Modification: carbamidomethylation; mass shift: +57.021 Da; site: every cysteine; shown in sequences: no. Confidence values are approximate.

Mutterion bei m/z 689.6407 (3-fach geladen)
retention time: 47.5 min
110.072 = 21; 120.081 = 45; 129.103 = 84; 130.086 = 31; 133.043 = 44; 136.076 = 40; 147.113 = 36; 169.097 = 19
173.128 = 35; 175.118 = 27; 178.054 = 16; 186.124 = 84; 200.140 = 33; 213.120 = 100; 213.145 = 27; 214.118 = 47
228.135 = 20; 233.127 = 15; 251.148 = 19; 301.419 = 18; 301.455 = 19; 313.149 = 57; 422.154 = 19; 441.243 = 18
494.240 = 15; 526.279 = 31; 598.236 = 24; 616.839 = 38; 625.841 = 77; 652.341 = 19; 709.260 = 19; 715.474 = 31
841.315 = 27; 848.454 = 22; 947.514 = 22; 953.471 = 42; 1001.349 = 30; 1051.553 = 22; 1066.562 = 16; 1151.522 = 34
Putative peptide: NVVFHQLDICDQGSCM(ox)K (fairly confident)
Modifications: oxidation on M16; Formula: C85H135N25O29S3; Mass error: -0.8 ppm; Cleavages seen: 6 of 16; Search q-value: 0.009; From protein: carbonyl reductase (NADPH) (cbr1l, A0A8N7UZW2); Protein positions: 56-72; Measured neutral mass: 2065.900 Da; Order not shown by the fragments: N1-V2, V3-D8, D11-Q12, G13-M16
Interpreted peaks:
110.072 = 21 <immonium H>; 120.081 = 45 <immonium F>; 129.103 = 84 <y1-H2O+>; 130.086 = 31 <y1-NH3+>; 133.043 = 44 <immonium C(cam)>; 136.076 = 40 <n/a>; 147.113 = 36 <y1+>; 169.097 = 19 <n/a>
173.128 = 35 <n/a>; 175.118 = 27 <n/a>; 178.054 = 16 <n/a>; 186.124 = 84 <a2+>; 200.140 = 33 <n/a>; 213.120 = 100 <n/a>; 213.145 = 27 <n/a>; 214.118 = 47 <b2+>
228.135 = 20 <n/a>; 233.127 = 15 <n/a>; 251.148 = 19 <n/a>; 301.419 = 18 <n/a>; 301.455 = 19 <n/a>; 313.149 = 57 <n/a>; 422.154 = 19 <n/a>; 441.243 = 18 <n/a>
494.240 = 15 <n/a>; 526.279 = 31 <FHQL internal>; 598.236 = 24 <y5+>; 616.839 = 38 <n/a>; 625.841 = 77 <n/a>; 652.341 = 19 <n/a>; 709.260 = 19 <y6-NH3+>; 715.474 = 31 <n/a>
841.315 = 27 <y7+>; 848.454 = 22 <n/a>; 947.514 = 22 <n/a>; 953.471 = 42 <b8+>; 1001.349 = 30 <y8+>; 1051.553 = 22 <n/a>; 1066.562 = 16 <b9+>; 1151.522 = 34 <n/a>

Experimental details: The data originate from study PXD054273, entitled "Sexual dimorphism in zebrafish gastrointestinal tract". organism=Danio rerio. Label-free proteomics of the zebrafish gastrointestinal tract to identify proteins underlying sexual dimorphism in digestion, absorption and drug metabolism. Recorded for this sample: material: gastrointestinal tract. Protein digestion was performed with trypsin. Mass spectrometer Q Exactive HF, fragmentation HCD.